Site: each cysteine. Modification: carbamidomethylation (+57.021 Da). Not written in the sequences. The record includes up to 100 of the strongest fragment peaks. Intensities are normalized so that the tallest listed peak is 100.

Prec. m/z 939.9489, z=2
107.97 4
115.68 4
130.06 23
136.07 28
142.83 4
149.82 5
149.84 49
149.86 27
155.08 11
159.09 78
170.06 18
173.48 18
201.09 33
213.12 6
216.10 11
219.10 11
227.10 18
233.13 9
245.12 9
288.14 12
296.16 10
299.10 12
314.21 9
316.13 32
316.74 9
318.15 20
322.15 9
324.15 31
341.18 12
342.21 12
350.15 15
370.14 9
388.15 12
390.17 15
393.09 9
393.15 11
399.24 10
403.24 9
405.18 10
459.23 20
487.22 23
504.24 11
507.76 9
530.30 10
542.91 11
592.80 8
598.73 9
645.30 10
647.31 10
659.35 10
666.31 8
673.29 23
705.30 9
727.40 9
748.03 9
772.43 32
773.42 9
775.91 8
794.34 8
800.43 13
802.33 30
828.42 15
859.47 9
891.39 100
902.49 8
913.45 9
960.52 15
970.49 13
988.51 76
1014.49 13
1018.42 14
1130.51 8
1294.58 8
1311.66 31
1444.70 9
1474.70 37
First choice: K[GG]VGPYISEPPEYWEA
Match probability: 0.99
Mods: a diglycine remnant of ubiquitin on K1
Chemical formula: C88H123N19O27
Calculated mass: 1877.8836 Da
Precursor mass error: -0.2 ppm
Share of listed intensity explained: 48%
Precursor neutral mass: 1877.883 Da
Order taken from the database: K1-V2, P4-Y5, P10-E11, E14-A15
What each peak is: immonium Y at 136.07, immonium W at 159.09, y2-H2O at 201.09, y2 at 219.10, a2 at 314.21, internal-GPY at 318.15, internal-EPP at 324.15, b2 at 342.21, internal-PEY at 390.17, b3 at 399.24, y3 at 405.18, internal-PPEY at 487.22, b5 at 659.35, b6 at 772.43, y6 at 794.34, internal-PPEYWE at 802.33, b7 at 859.47, y7 at 891.39, b8-H2O at 970.49, b8 at 988.51, b11 at 1311.66, b12 at 1474.70

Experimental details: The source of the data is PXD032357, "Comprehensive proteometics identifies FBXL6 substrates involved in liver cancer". The sample was sourced from Mus musculus. Experimental condition: material: liver tissue; health: hepatocellular carcinoma. Cleaved with trypsin. Fragment spectra were generated by HCD and measured on Orbitrap Fusion.